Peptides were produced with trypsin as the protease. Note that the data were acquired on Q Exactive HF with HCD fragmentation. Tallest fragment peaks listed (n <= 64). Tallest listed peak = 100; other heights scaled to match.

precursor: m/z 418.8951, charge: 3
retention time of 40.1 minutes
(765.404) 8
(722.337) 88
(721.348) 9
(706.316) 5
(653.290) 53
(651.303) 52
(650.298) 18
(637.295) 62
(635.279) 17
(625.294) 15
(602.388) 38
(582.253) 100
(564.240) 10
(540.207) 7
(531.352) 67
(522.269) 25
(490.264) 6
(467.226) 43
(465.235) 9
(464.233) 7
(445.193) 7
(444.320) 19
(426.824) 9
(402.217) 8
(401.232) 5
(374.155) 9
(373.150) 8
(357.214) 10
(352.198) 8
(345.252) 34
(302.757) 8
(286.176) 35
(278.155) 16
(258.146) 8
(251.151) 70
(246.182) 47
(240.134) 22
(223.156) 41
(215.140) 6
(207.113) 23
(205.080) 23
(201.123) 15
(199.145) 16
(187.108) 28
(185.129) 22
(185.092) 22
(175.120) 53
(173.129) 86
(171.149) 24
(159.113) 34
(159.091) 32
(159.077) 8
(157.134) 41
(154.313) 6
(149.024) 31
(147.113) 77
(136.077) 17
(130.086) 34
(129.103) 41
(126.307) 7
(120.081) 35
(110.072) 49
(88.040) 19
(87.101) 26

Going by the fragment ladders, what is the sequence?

Precursor m/z = 418.8951, charge = 3+, neutral mass = 1253.663 Da.

For the y series, read from the C-terminus and start from water plus a proton (19.018):
y1 147.113: +128.095 = K
y2 246.182: +99.069 = V
y3 345.252: +99.070 = V
y4 444.320: +99.068 = V
y5 531.352: +87.032 = S
y6 602.388: +71.036 = A
Interval from the last y ion to the full peptide (MH+): 652.28 = an open gap

In the b series, reading runs from the N-terminus and begins at a proton (1.007):
b2 251.151: +250.144 = possibly H + L/I (order not shown)
b3 352.198: +101.047 = T
b4 467.226: +115.028 = D
b5 582.253: +115.027 = D
b6 653.290: +71.037 = A

Result: [250.144]TDDAASVVVK, incomplete where a mass is shown.

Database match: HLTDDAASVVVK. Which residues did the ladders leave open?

- HL: calculated 250.143, observed 250.144
Calculated mass 1253.662 Da; observed 1253.663 Da.

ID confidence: confident, 99%
What each peak is: 88.040 is imm(D), 110.072 is imm(H), 129.103 is y1-H2O, 130.086 is y1-NH3, 147.113 is y1, 159.077 is int. AS, 159.113 is int. SV-CO, 171.149 is int. VV-CO, 173.129 is y3^2+, 187.108 is int. SV, 199.145 is int. VV, 215.140 is int. LT, 223.156 is a2, 240.134 is int. ASV-H2O, 246.182 is y2, 251.151 is b2, 258.146 is int. ASV, 286.176 is int. SVV, 345.252 is y3, 352.198 is b3, 357.214 is int. ASVV, 444.320 is y4, 445.193 is int. LTDD, 467.226 is b4, 531.352 is y5, 564.240 is b5-H2O, 582.253 is b5, 602.388 is y6, 625.294 is a6, 635.279 is b6-H2O, 653.290 is b6, 706.316 is b7-H2O